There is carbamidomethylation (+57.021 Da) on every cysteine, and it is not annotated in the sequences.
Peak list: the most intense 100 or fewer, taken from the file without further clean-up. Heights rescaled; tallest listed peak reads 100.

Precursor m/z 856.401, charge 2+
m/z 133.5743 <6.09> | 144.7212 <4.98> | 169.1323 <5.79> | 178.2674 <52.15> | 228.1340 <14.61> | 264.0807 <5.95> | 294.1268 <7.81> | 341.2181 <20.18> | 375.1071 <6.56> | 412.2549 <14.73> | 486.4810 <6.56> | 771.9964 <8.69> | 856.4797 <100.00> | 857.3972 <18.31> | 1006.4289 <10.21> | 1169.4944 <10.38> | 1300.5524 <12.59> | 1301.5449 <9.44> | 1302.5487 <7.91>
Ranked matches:
* [Carbamyl]-ALLAMYTNQAEQCR (uncertain, 40%)
* another sequence or form (uncertain, 60%)
Measured neutral mass: 1710.787 Da
Assignments: 1006.43 = y_8 | 1169.49 = y_9 | 1300.55 = y_10 | 228.13 = b_2 | 341.22 = b_3 | 412.25 = b_4 | 1301.54 = y_10 M+1 | 1302.55 = y_10 M+2

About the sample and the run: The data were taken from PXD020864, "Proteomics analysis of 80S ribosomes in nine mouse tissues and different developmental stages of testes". Derived from Mus musculus. The enzyme used for digestion was trypsin. Acquisition: HCD on Orbitrap Fusion Lumos.